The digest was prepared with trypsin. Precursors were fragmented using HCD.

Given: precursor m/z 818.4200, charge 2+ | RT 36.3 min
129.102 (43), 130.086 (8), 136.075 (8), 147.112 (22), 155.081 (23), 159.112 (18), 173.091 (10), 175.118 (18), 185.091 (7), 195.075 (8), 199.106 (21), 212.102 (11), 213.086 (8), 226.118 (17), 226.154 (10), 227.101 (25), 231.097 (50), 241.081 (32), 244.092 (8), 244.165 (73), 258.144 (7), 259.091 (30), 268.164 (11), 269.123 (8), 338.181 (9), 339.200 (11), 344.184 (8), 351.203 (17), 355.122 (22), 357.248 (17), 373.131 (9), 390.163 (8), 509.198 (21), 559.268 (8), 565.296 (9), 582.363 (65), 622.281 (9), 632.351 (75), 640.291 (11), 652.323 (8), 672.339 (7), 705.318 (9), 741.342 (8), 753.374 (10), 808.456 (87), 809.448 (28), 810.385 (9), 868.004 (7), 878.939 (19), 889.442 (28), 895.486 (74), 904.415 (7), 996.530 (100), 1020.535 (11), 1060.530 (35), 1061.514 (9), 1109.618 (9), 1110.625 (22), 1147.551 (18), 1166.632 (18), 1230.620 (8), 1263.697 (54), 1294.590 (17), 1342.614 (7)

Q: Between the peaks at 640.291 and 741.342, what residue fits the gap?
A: Difference 101.051, in line with threonine (T) (residue mass 101.048).

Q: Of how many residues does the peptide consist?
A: 15 residues long.

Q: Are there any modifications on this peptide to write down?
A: Nope.

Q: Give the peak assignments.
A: 147.112 is y1, 244.165 is y2, 357.248 is y3, 582.363 is y5, 808.456 is y7, 895.486 is y8, 996.530 is y9, 1109.618 is y10, 1166.632 is y11, 1263.697 is y12, 632.351 is y12++, 259.091 is b2, 373.131 is b3, 640.291 is b6, 741.342 is b7, 129.102 is y1-H2O, 130.086 is y1-NH3, 226.154 is y2-H2O, 241.081 is b2-H2O, 355.122 is b3-H2O, 509.198 is b5-H2O, 622.281 is b6-H2O, 231.097 is a2, 155.081 is internal PG, 185.091 is internal SP, 199.106 is internal PE-CO, 212.102 is internal NP, 226.118 is internal PQ, 227.101 is internal PE, 244.092 is internal EN, 268.164 is internal PGL, 269.123 is internal NPG, 339.200 is internal PQL, 565.296 is internal PEPQL

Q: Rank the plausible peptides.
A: {"EENPGLTSPEPQLPK": 0.90}

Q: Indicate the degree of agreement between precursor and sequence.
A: A theoretical m/z of 818.4149 puts the error at +6.3 ppm.